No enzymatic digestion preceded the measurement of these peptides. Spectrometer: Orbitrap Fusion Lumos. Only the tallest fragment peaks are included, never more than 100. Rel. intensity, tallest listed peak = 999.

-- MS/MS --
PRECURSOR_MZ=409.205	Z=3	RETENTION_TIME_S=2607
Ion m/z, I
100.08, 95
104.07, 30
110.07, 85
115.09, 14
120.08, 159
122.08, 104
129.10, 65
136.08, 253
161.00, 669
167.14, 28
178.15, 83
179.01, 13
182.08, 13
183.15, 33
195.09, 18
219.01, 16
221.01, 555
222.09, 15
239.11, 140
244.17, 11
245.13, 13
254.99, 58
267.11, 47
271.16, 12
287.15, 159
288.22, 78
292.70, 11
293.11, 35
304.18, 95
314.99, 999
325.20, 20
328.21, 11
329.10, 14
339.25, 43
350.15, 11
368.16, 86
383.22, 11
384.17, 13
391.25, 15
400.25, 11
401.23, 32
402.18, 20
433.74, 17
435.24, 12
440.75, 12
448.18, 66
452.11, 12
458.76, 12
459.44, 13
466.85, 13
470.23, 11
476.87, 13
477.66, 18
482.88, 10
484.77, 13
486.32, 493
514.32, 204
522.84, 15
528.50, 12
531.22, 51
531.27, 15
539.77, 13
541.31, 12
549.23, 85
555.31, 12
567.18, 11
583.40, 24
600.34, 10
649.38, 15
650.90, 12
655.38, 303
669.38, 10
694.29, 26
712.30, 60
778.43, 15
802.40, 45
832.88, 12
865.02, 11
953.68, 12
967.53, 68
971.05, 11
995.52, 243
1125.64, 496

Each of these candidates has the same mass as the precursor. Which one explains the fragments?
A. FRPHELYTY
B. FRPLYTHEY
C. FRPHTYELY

Answer: B
The b and y ion matches total 4 for A, 9 for B and 5 for C.

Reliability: near certain, 99%
Annotation: 182.08 (y1 +Y), 448.18 (y3 +HE), 549.23 (y4 +T), 712.30 (y5 +Y), 539.77 (y8++ +RPL), 304.18 (b2 +FR), 401.23 (b3 +P), 514.32 (b4 +L), 778.43 (b6 +YT), 293.11 (y2-H2O), 531.22 (y4-H2O), 694.29 (y5-H2O), 287.15 (b2-NH3), 383.22 (b3-H2O), 486.32 (a4), 350.15 (int. THE-H2O), 368.16 (int. THE), 384.17 (int. YTH-H2O), 402.18 (int. YTH), 110.07 (imm H), 120.08 (imm F), 136.08 (imm Y)